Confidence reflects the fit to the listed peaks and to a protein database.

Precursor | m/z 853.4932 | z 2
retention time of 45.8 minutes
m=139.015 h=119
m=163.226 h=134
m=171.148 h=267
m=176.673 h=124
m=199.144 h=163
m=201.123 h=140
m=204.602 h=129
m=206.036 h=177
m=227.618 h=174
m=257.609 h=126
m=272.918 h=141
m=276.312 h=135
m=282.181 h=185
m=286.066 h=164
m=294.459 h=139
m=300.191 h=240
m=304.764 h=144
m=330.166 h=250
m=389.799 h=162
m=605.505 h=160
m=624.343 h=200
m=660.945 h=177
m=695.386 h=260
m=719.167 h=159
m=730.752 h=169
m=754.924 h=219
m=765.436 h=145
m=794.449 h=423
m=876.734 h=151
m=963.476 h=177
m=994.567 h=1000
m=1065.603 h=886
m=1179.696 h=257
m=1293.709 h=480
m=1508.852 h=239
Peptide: VVTLDLASLVAGTKYR
Confidence: almost certain, 99%
Monoisotopic mass: 1704.9774 Da; Error: -3.3 ppm; Backbone bonds with an ion: 8 of 15; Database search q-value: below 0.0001; Neutral mass: 1704.972 Da; Residues whose order the peaks leave open: D5-L6, S8-L9, G12-R16
Explained peaks: y5 = 624.343, y6 = 695.386, y7 = 794.449, y9 = 994.567, y10 = 1065.603, y12 = 1293.709, b2 = 199.144, b3 = 300.191, b3-H2O = 282.181, a2 = 171.148, int. VT = 201.123, int. TLD = 330.166

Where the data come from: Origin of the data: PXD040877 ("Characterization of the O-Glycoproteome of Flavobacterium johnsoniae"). Taxonomy: Flavobacterium johnsoniae UW101. Sample details: strain: UW101; extract: SDS-PAGE gel bands, trypsin digest. Enzyme: trypsin. These spectra were measured on Orbitrap Fusion Lumos.